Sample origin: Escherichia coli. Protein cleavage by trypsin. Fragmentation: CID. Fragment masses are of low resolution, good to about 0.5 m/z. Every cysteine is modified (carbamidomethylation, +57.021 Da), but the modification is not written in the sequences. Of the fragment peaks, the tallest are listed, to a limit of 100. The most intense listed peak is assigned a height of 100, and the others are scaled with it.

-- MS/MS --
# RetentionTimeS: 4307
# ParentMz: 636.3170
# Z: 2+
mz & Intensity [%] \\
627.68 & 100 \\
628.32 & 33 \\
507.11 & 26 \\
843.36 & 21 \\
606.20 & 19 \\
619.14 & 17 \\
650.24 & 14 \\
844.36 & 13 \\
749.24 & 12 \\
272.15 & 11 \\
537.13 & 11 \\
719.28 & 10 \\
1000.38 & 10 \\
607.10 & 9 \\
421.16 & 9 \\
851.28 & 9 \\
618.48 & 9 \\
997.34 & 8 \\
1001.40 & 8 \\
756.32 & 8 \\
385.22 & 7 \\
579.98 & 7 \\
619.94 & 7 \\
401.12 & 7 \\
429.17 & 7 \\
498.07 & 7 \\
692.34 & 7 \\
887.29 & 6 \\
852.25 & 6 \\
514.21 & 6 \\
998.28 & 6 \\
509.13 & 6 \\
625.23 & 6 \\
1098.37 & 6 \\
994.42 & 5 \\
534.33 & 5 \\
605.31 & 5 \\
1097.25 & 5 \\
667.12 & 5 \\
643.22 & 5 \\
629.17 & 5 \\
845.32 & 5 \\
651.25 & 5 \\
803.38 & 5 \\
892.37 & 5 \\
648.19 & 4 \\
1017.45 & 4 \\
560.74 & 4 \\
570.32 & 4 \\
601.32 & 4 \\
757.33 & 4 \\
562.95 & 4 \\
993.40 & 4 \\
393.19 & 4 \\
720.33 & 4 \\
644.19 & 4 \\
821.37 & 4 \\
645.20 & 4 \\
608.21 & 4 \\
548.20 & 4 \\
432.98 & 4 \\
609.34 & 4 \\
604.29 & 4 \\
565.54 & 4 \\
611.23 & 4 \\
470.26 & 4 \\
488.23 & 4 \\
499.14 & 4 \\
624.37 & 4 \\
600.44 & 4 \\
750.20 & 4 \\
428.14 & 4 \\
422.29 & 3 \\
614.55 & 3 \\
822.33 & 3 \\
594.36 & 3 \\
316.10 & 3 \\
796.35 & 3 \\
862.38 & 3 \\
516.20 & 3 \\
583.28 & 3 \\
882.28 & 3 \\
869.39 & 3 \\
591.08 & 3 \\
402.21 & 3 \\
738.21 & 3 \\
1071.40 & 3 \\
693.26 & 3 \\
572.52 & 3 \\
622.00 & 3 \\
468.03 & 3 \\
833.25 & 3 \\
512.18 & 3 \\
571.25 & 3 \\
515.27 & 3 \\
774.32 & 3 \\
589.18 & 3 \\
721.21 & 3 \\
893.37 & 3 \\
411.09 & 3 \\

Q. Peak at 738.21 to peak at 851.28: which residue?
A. With a residue mass of 113.08, leucine or isoleucine (L/I) matches the gap of 113.07.

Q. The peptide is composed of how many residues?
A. 11 residues in total.

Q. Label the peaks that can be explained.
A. 421.16 (y3 +FVR); 534.33 (y4 +L); 605.31 (y5 +A); 692.34 (y6 +S); 821.37 (y7 +E); 892.37 (y8 +A); 993.40 (y9 +T); 667.12 (b6); 738.21 (b7 +A); 851.28 (b8 +L); 803.38 (y7-18); 627.68 (prec-18^2+); 422.29 (y3 13C); 693.26 (y6 13C); 852.25 (b8 13C); 893.37 (y8 13C)

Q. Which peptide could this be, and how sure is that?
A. DYTAESALFVR, probability 0.99